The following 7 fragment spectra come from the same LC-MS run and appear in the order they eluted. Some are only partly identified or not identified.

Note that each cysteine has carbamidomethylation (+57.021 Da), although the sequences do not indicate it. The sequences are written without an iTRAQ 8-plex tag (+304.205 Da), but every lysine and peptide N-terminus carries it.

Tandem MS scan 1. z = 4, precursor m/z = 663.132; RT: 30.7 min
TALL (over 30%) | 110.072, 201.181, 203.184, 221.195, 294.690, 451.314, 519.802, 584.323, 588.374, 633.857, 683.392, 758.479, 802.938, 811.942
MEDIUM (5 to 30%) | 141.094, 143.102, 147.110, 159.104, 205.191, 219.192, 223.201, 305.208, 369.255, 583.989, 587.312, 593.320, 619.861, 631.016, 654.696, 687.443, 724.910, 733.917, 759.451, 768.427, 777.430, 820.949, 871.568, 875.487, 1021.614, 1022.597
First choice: KGEDEVVTSSHLAVHK via the M+1 peak (very high, 99%)
Precursor neutral mass: 2648.499 Da (M+1 peak)
Labelled peaks:
* 451.314 = y1
* 588.374 = y2
* 294.690 = y2++
* 687.443 = y3
* 758.479 = y4
* 871.568 = y5
* 369.255 = b1++
* 519.802 = b4++
* 584.323 = b5++
* 633.857 = b6++
* 683.392 = b7++
* 733.917 = b8++
* 777.430 = b9++
* 820.949 = b10++
* 593.320 = b11+++
* 631.016 = b12+++
* 654.696 = b13+++
* 724.910 = b8-H2O++
* 768.427 = b9-H2O++
* 811.942 = b10-H2O++
* 110.072 = H immonium

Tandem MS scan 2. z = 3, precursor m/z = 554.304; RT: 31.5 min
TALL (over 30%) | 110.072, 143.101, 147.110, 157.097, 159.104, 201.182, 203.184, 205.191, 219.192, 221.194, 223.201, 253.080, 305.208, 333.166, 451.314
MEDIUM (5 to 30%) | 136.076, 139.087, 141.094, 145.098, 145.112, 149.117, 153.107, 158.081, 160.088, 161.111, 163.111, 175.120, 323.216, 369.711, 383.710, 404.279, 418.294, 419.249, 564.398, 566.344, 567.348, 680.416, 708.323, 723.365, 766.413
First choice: SNAACTALDK via the M+2 peak (very low, 25%)
Precursor neutral mass: 1659.890 Da (M+2 peak)
Labelled peaks:
* 451.314 = y1
* 566.344 = y2
* 567.348 = y2 isotope

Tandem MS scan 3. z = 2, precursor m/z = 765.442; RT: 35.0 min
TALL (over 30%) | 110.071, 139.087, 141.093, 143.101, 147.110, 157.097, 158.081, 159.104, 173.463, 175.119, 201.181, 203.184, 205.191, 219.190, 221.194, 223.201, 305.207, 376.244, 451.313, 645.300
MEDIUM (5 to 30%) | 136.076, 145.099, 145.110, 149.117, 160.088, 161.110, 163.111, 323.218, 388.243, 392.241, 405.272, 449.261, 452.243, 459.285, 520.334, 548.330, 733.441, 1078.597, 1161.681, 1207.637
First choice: unknown
Precursor neutral mass: 1528.869 Da

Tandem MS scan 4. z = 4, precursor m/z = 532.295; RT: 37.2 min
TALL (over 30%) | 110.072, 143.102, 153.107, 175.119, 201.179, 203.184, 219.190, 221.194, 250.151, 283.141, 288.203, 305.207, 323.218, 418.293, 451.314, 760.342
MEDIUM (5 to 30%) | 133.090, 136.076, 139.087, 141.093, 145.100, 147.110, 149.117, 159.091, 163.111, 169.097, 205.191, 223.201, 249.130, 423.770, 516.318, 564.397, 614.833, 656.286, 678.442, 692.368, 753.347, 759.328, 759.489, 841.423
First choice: SIKGYTLPPHCSR via the M+2 peak (very low, 30%)
Precursor neutral mass: 2125.151 Da (M+2 peak)
Labelled peaks:
* 175.119 = y1
* 656.286 = y5
* 753.347 = y6
* 110.072 = H immonium
* 136.076 = Y immonium

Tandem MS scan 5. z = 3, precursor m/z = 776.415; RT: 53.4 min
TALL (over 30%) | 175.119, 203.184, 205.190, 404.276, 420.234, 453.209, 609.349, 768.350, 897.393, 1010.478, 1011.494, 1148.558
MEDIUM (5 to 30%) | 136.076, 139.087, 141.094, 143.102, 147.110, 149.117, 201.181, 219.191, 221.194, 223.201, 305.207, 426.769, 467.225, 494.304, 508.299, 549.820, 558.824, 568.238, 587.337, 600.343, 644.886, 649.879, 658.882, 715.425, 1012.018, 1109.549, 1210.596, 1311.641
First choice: DKYTTVLETVDYDR via the M+1 peak (very high, 99%)
Precursor neutral mass: 2326.223 Da (M+1 peak)
Labelled peaks:
* 175.119 = y1
* 453.209 = y3
* 568.238 = y4
* 768.350 = y6
* 897.393 = y7
* 1010.478 = y8
* 1109.549 = y9
* 1210.596 = y10
* 1311.641 = y11
* 420.234 = b1
* 426.769 = b2++
* 508.299 = b3++
* 558.824 = b4++
* 609.349 = b5++
* 658.882 = b6++
* 715.425 = b7++
* 549.820 = b4-H2O++
* 600.343 = b5-H2O++
* 649.879 = b6-H2O++
* 136.076 = Y immonium

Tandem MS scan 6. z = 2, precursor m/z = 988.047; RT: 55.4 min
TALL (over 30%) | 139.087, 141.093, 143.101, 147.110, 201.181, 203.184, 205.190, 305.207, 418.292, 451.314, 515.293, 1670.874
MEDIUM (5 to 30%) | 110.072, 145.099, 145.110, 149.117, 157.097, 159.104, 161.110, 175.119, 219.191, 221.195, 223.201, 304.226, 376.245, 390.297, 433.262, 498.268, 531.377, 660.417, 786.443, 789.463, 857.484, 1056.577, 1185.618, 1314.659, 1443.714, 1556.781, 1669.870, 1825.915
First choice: LIEEEAQASAIPVGSR via the M+1 peak (very high, 99%)
Precursor neutral mass: 1974.079 Da (M+1 peak)
Labelled peaks:
* 175.119 = y1
* 515.293 = y5
* 786.443 = y8
* 857.484 = y9
* 1056.577 = y11
* 1185.618 = y12
* 1314.659 = y13
* 1443.714 = y14
* 1556.781 = y15
* 418.292 = b1
* 531.377 = b2
* 660.417 = b3
* 789.463 = b4
* 498.268 = y5-NH3
* 390.297 = a1

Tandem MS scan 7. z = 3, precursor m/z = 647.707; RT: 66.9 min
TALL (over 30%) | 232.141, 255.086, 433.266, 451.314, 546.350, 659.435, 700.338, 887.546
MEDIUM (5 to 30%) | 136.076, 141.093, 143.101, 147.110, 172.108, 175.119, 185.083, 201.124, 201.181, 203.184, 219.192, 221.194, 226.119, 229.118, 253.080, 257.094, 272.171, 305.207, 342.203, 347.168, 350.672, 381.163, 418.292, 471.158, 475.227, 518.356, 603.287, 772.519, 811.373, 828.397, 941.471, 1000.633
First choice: QLLLDILQPQQN(+0.98)GR (very high, 99%)
Precursor neutral mass: 1940.099 Da
Labelled peaks:
* 175.119 = y1
* 232.141 = y2
* 347.168 = y3
* 475.227 = y4
* 603.287 = y5
* 700.338 = y6
* 350.672 = y6++
* 828.397 = y7
* 941.471 = y8
* 433.266 = b1
* 546.350 = b2
* 659.435 = b3
* 772.519 = b4
* 887.546 = b5
* 1000.633 = b6
* 811.373 = y7-NH3
* 518.356 = a2
* 201.124 = LD-CO internal
* 226.119 = QP internal
* 229.118 = LD internal
* 342.203 = LLD internal

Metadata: The sample was obtained from Sus scrofa domesticus. Weaned piglets were fed a control diet (1.31% lysine), a lysine-deficient diet (0.83%), or a lysine-deficient diet followed by rescue with the control level, to test whether satellite cells and the mTORC1 pathway mediate lysine-driven muscle growth. Longissimus dorsi muscle from day 28 was analysed by 8-plex iTRAQ proteomics, with the three diet groups multiplexed in each run. Experimental condition: run type: fraction series; strain: Duroc x Landrace x Large White crossbred; material: longissimus dorsi skeletal muscle; multiplexed diets: control (1.31% lysine), lysine deficiency (0.83% lysine), lysine rescue, pooled reference; fraction: 10. Proteins were cut into peptides with trypsin. MS2 spectra: HCD, acquired on Orbitrap Fusion.